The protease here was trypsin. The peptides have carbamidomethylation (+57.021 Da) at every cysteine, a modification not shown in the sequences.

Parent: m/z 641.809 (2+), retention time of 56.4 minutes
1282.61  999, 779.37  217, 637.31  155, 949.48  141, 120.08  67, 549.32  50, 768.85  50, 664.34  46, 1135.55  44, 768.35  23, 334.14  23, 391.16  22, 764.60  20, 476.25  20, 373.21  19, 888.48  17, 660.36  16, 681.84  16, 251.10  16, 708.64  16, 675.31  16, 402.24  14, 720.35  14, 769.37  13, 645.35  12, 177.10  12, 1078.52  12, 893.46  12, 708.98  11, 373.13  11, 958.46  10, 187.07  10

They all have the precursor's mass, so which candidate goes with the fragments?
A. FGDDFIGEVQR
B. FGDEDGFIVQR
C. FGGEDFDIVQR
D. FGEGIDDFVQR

Answer: D
Matched ions (b and y): 3 for A, 3 for B, 4 for C and 9 for D.

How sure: confident
Ion assignments: b3 at 334.14, b4 at 391.16, y3 at 402.24, y4 at 549.32, y5 at 664.34, y6 at 779.37, y8 at 949.48, y9 at 1078.52, y10 at 1135.55, precursor at 1282.61